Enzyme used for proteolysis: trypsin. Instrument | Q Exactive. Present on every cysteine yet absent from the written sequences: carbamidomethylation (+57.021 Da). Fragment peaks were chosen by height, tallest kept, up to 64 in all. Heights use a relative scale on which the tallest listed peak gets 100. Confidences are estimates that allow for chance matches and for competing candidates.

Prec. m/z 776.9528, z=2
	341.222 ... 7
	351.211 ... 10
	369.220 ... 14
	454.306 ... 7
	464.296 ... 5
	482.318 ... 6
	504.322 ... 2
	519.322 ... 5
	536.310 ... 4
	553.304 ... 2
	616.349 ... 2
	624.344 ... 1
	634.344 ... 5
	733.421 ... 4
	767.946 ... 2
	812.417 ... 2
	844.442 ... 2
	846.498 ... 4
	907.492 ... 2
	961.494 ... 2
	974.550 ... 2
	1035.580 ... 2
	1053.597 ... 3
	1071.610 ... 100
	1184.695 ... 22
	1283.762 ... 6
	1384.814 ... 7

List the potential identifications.
- PATVLPQLVDASTLK: almost certain, 99%

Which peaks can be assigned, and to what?
341.222 is a4 | 369.220 is b4 | 519.322 is y5 | 536.310 is y10(2+) | 553.304 is internal-PQLVD | 634.344 is y6 | 767.946 is p-H2O(2+) | 846.498 is y8 | 974.550 is y9 | 1053.597 is y10-H2O | 1071.610 is y10 | 1184.695 is y11 | 1283.762 is y12 | 1384.814 is y13